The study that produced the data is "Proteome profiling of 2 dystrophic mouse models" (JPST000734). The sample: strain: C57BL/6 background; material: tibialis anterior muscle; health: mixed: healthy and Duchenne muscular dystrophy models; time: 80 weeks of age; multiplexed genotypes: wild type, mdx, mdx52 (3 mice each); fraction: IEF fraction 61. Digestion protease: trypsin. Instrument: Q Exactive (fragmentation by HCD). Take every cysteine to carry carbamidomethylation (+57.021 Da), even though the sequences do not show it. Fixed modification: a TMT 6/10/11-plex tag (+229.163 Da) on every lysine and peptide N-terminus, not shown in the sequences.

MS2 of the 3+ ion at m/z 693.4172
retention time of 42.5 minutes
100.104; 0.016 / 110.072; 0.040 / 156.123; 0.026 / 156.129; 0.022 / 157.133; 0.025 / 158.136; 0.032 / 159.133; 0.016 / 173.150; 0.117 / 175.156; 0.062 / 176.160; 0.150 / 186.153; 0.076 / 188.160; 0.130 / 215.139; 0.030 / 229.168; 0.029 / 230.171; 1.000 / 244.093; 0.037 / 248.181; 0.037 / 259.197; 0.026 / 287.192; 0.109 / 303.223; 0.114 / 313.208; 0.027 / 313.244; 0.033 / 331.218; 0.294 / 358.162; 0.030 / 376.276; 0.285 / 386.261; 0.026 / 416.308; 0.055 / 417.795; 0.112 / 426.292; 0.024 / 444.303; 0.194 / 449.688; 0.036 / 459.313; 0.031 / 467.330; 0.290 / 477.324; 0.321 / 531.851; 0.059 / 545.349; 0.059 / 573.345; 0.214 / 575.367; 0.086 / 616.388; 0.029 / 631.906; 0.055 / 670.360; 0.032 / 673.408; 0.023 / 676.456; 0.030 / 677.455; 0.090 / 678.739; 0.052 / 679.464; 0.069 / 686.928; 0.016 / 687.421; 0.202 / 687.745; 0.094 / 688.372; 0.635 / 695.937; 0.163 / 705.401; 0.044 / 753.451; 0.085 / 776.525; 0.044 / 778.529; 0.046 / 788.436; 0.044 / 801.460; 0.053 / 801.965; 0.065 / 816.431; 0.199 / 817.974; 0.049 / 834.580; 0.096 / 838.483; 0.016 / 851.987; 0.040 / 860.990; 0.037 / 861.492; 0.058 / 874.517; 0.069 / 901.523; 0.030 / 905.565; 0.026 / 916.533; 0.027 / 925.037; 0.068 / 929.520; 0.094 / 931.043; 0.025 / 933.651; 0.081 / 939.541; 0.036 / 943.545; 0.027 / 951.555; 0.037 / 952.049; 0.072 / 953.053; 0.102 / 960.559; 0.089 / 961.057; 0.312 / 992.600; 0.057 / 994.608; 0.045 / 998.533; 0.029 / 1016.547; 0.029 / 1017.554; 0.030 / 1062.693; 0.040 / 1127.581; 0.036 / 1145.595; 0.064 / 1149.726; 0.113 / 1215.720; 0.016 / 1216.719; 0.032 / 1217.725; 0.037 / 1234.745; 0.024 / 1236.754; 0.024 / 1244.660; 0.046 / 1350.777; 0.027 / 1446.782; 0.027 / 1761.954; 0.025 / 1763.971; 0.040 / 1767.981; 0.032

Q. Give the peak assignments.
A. cleaved tag 230.171, DQ internal 244.093, a1 303.223, b1 331.218, LED internal 358.162, y1 376.276, a2 416.308, y3^2 417.795, b2-18 426.292, b2 444.303, y2-18 459.313, y4^2 467.330, y2 477.324, y5^2 531.851, a3 545.349, b3 573.345, y6^2 575.367, y7^2 631.906, b4-18 670.360, SEVK internal 673.408, y8-18^2 686.928, EVKT internal 687.421, parent-17^3 687.745, b4 688.372, y8^2 695.937, y9^2 753.451, a5 788.436, b10^2 801.460, b10^2 isotope 801.965, b5 816.431, y10^2 817.974, y3 834.580, b11^2 851.987, y11^2 874.517, a6 901.523, b6 929.520, y4 933.651, b7-18 998.533, b7 1016.547, b7 isotope 1017.554, y5 1062.693, b8-18 1127.581, b8 1145.595, y6 1149.726, b9 1244.660

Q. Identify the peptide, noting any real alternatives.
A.
#1 TLEDQLSEVKTK, very high

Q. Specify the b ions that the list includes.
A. b1, b2, b3, b4, b5, b6, b7, b8, b9, b10 and b11.